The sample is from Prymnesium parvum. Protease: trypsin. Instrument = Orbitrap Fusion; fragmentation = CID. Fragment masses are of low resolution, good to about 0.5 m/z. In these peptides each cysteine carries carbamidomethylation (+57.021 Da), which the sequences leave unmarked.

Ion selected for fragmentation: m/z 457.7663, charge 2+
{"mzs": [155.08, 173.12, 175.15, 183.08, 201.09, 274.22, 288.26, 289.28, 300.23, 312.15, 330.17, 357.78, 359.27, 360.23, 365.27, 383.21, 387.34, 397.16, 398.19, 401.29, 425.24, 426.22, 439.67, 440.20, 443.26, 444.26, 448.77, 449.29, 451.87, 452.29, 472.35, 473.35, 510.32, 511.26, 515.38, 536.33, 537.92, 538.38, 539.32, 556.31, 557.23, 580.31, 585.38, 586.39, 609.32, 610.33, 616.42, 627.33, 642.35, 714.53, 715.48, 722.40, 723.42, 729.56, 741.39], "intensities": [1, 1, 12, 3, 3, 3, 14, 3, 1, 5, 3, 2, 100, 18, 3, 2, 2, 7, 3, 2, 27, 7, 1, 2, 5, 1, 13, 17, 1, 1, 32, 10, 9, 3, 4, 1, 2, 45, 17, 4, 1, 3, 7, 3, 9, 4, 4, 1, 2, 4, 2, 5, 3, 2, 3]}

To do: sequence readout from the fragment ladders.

Neutral mass 913.518 Da (precursor m/z 457.7663, 2+).

y series, C-terminal end first, starting from the mass of water plus a proton (19.018):
y1 175.15: +156.13 = R
y2 288.26: +113.11 = L/I
y3 359.27: +71.01 = A
y4 472.35: +113.08 = L/I
y5 585.38: +113.03 = L/I
y6 714.53: +129.15 = E
Spacing between the final y ion and MH+: 200.00 = a gap that may be A + E, or L/I + S, or T + V (this step gives no order)

The b ladder begins at 1.007 (a proton) and is read from the N-terminus:
b2 201.09: +200.08 = a gap that may be A + E, or L/I + S, or T + V (this step gives no order)
b3 330.17: +129.08 = E
b4 443.26: +113.09 = L/I
b5 556.31: +113.05 = L/I
b6 627.33: +71.02 = A
End of the b ladder to MH+ - H2O: 269.18 = a gap that may be L/I + R (this step gives no order)

What the steps support is {200.08}ELLALR; they leave the rest open. Leu and Ile weigh the same, so both are written L.

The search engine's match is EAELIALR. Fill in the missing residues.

Gap 200.08 -> EA (200.080)
The whole peptide comes to 913.523 Da, against 913.518 measured.

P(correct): 99%
Explained peaks: 175.15 [y1] | 288.26 [y2] | 359.27 [y3] | 472.35 [y4] | 585.38 [y5] | 714.53 [y6] | 201.09 [b2] | 330.17 [b3] | 443.26 [b4] | 556.31 [b5] | 627.33 [b6] | 183.08 [b2-H2O] | 312.15 [b3-H2O] | 425.24 [b4-H2O] | 538.38 [b5-H2O] | 609.32 [b6-H2O] | 722.40 [b7-H2O] | 448.77 [precursor-H2O 2+] | 360.23 [y3 iso1] | 426.22 [b4-H2O iso1] | 444.26 [b4 iso1] | 473.35 [y4 iso1] | 539.32 [b5-H2O iso1] | 557.23 [b5 iso1] | 586.39 [y5 iso1] | 610.33 [b6-H2O iso1] | 715.48 [y6 iso1]